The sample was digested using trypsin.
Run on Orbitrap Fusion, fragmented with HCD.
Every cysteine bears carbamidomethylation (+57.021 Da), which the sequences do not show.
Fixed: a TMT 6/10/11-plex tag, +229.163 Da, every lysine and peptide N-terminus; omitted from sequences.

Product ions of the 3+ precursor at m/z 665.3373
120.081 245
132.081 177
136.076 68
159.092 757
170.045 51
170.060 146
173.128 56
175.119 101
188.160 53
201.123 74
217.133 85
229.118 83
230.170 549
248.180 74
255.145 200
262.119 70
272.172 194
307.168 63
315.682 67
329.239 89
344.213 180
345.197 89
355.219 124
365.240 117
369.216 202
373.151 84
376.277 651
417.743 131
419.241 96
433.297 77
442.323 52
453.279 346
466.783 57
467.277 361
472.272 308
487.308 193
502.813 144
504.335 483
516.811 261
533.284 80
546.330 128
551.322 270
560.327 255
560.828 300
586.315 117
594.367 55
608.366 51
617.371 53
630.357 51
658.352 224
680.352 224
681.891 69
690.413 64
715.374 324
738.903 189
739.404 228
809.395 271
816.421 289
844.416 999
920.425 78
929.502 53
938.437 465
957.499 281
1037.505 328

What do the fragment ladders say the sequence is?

In neutral form, the 3+ precursor at m/z 665.3373 has a mass of 1992.990 Da.

y series read C-terminus first; origin at water plus a proton (19.018):
y1 175.119: +156.101 = R
y2 272.172: +97.053 = P
y3 419.241: +147.069 = F
y4 533.284: +114.043 = N
y5 680.352: +147.068 = F
y6 809.395: +129.043 = E
y7 938.437: +129.042 = E
y8 1037.505: +99.068 = V
Delta mass, final y ion to intact peptide (MH+): 956.49 = a gap of unknown composition

Beginning at a proton (1.007), read the b ions from the N-terminus:
b1 344.213: +343.206 = N with the terminal +229.16
b2 472.272: +128.059 = Q
b3 658.352: +186.080 = W
b4 715.374: +57.022 = G
b5 844.416: +129.042 = E
b6 957.499: +113.083 = L/I

The matched sequence, NQWGEIVEEFNFPR, has a theoretical mass of 1992.990 Da. The mass differences alone cannot distinguish L from I.

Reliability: 0.99
Interpreted peaks:
| m/z | ion |
|---|---|
| 120.081 | immonium F |
| 159.092 | immonium W |
| 175.119 | y1 |
| 201.123 | int(VE-CO) |
| 229.118 | int(VE) |
| 230.170 | tag ion |
| 255.145 | y2-NH3 |
| 262.119 | int(FN) |
| 272.172 | y2 |
| 344.213 | b1 |
| 373.151 | int(WGE) |
| 419.241 | y3 |
| 472.272 | b2 |
| 533.284 | y4 |
| 630.357 | a3 |
| 658.352 | b3 |
| 680.352 | y5 |
| 715.374 | b4 |
| 809.395 | y6 |
| 816.421 | a5 |
| 844.416 | b5 |
| 920.425 | y7-H2O |
| 929.502 | a6 |
| 938.437 | y7 |
| 957.499 | b6 |
| 1037.505 | y8 |